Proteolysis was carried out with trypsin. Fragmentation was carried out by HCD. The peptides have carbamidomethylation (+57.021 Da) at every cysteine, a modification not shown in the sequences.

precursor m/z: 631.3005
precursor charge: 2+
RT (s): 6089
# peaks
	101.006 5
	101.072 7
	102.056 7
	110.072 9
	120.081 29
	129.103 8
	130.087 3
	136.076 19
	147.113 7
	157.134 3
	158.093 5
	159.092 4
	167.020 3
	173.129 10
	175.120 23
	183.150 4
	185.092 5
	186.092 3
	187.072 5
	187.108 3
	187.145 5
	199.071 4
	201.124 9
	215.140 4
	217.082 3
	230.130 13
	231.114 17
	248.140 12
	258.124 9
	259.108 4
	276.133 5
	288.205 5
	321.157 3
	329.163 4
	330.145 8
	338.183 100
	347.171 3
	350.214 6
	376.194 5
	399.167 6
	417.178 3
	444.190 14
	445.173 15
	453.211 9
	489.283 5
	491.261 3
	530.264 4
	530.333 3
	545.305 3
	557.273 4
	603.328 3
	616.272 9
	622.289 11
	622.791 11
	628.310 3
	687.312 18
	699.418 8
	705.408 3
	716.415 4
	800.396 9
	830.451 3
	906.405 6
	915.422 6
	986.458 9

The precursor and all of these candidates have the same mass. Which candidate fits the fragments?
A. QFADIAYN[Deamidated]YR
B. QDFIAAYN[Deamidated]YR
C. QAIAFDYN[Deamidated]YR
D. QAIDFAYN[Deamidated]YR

The answer is QFADIAYN[Deamidated]YR, option A. b and y ions matched in the spectrum: 10 for A, 5 for B, 4 for C and 5 for D.

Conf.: 99%
Fragment assignments: 175.120 y1 | 338.183 y2 | 453.211 y3 | 616.272 y4 | 687.312 y5 | 800.396 y6 | 915.422 y7 | 986.458 y8 | 276.133 b2 | 347.171 b3 | 158.093 y1-NH3 | 321.157 y2-NH3 | 258.124 b2-H2O | 259.108 b2-NH3 | 329.163 b3-H2O | 330.145 b3-NH3 | 444.190 b4-H2O | 445.173 b4-NH3 | 557.273 b5-H2O | 628.310 b6-H2O | 906.405 b8-H2O | 101.072 a1 | 248.140 a2 | 622.289 parent-H2O^2+ | 622.791 parent-NH3^2+ | 187.072 int AD | 120.081 imm(F) | 136.076 imm(Y)